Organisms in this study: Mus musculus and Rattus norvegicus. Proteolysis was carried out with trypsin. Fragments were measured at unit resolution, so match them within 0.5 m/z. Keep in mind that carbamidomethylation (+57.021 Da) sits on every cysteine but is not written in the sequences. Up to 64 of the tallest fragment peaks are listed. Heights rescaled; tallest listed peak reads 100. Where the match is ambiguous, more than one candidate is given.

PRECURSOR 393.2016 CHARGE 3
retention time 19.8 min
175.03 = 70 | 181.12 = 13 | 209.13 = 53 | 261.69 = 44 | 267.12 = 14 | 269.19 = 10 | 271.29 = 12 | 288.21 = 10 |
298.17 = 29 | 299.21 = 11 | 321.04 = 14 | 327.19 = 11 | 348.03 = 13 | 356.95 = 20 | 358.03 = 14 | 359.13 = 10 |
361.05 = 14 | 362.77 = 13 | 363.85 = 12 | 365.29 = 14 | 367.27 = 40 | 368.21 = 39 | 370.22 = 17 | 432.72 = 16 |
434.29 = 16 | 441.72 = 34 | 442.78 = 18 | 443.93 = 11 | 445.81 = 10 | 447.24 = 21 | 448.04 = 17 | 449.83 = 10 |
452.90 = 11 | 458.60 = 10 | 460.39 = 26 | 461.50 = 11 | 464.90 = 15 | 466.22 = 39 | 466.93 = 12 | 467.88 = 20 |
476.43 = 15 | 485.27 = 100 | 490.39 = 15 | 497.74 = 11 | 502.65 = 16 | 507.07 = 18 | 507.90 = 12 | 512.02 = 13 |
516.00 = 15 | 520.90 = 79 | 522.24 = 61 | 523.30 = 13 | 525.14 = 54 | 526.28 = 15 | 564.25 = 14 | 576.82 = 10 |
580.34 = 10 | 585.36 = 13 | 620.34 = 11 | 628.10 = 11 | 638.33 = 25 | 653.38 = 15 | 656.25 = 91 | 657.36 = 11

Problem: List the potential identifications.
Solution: HASTGAMHPLR, probability 0.99

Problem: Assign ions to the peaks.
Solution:
| m/z | ion |
|---|---|
| 175.03 | y(1) |
| 209.13 | b(2) |
| 288.21 | y(2) |
| 327.19 | y(5)(2+) |
| 362.77 | y(6)(2+) |
| 367.27 | y(3)-18 |
| 441.72 | y(8)(2+) |
| 445.81 | b(9)(2+) |
| 485.27 | y(9)(2+) |
| 520.90 | y(10)(2+) |
| 522.24 | y(4) |
| 523.30 | y(4) isotope |
| 525.14 | b(6) |
| 526.28 | b(6) isotope |
| 653.38 | y(5) |
| 656.25 | b(7) |
| 657.36 | b(7) isotope |

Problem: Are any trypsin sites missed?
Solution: Zero missed sites.

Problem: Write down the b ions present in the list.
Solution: b2, b6, b7 and b9.

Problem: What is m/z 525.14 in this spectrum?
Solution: The peak at m/z 525.14 belongs to b(6), i.e. the first 6 residues (HASTGA), charge 1+.

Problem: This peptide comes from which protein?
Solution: Voltage-gated inwardly rectifying potassium channel KCNH2 (Kcnh2, O35219, Mus musculus), residues 304 to 314 (not unique: other genes encoding it, 1).